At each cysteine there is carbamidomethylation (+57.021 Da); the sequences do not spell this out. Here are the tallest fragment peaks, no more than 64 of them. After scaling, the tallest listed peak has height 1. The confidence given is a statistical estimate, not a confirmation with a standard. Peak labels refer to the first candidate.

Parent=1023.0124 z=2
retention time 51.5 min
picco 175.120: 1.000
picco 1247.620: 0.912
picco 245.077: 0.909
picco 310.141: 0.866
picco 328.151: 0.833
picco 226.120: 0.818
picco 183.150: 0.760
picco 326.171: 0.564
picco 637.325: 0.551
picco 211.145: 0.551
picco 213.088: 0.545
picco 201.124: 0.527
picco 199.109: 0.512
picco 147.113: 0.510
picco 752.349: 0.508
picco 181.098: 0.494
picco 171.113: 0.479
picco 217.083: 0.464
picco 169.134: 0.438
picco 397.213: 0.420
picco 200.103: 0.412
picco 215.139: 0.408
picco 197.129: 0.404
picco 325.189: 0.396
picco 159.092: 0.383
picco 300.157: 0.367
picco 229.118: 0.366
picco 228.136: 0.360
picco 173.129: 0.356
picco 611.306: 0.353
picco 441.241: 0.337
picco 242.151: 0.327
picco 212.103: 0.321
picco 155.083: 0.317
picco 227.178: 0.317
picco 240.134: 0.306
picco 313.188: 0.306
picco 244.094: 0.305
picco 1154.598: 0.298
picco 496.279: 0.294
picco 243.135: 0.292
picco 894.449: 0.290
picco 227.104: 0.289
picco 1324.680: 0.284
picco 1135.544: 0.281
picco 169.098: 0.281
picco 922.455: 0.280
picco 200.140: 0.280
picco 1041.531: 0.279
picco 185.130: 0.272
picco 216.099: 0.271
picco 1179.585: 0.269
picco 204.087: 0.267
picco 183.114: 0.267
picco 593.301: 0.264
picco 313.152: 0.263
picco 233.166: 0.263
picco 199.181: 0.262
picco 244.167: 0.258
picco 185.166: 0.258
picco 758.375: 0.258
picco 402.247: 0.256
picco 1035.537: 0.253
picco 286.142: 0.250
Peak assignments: 147.113: y1, 217.083: a2, 245.077: b2, 637.325: y5, 752.349: y6, 922.455: y8, 1035.537: y9, 1247.620: y11
Sequences that fit: {"DELPTELPDLAVDFVEDK": "90%"}
Elemental formula: C91H141N19O34
Monoisotopic mass: 2043.9888 Da
Mass error: +10.5 ppm
Matched intensity: 17%
Bond coverage: 7 of 17
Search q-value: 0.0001
Protein match: Albumin (ALB, Q6WDN9)
Protein positions: 320-337
Order taken from the database: D1-E2, L3-L7, P8-D9, A11-V12, F14-D17

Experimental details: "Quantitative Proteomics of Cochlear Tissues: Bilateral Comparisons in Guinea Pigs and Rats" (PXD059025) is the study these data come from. Species listed for the study: Rattus norvegicus and Cavia porcellus. The sample: run type: fraction series; material: cochlea (whole tissue); health: healthy; extract: SDS-PAGE in-gel trypsin digest; fraction: gel slice 4. For digestion, trypsin was used. For these measurements the instrument was Q Exactive and fragmentation was done by HCD.